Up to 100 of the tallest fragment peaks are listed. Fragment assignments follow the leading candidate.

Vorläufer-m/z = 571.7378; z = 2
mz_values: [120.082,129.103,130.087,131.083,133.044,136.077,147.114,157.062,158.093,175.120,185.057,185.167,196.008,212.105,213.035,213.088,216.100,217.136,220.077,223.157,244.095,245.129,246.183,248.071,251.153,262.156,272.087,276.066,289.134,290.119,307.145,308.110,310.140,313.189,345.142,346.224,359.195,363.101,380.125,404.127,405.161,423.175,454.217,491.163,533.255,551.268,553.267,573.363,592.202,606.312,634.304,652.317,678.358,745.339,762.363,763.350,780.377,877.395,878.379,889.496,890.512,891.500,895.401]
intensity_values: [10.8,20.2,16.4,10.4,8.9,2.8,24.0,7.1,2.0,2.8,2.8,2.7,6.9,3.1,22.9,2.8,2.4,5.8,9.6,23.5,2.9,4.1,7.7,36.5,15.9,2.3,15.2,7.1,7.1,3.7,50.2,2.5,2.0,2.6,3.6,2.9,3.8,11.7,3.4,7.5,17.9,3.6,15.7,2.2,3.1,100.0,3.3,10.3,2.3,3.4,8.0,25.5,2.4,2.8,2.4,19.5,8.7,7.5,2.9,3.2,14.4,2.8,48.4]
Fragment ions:
147.114: y1 +K
307.145: y2 +C[Carbamidomethyl]
454.217: y3 +F
551.268: y4 +P
652.317: y5 +T
780.377: y6 +Q
895.401: y7 +D
248.071: b2 +SC[Carbamidomethyl]
363.101: b3 +D
491.163: b4 +Q
592.202: b5 +T
129.103: y1-H2O
130.087: y1-NH3
289.134: y2-H2O
290.119: y2-NH3
533.255: y4-H2O
634.304: y5-H2O
762.363: y6-H2O
763.350: y6-NH3
877.395: y7-H2O
878.379: y7-NH3
220.077: a2
216.100: DQ-CO internal
217.136: PF-CO internal
244.095: DQ internal
245.129: PF internal
276.066: C[Carbamidomethyl]D internal
308.110: FC[Carbamidomethyl] internal
345.142: DQT internal
404.127: C[Carbamidomethyl]DQ internal
405.161: PFC[Carbamidomethyl] internal
120.082: imm F
133.044: imm C(cam)
Likeliest peptide: SC[Carbamidomethyl]DQTPFC[Carbamidomethyl]K
Confidence: very strong
PTMs: carbamidomethylation on C2 and carbamidomethylation on C8
Monoisotopic mass: 1141.4532 Da
Explained intensity: 72%
Bond coverage: 7 of 8
Measured neutral mass: 1141.461 Da
Order taken from the database: S1-C2

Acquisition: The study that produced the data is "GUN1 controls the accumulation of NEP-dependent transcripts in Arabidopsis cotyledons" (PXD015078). The origin of the sample is Arabidopsis thaliana. Experimental condition: strain: Col-0; genotype: wild type; material: seedlings (cotyledons); treatment: lincomycin; time: 6 days after sowing; extract: soluble protein fraction. Peptides were generated by digestion with trypsin. Measured on Q Exactive.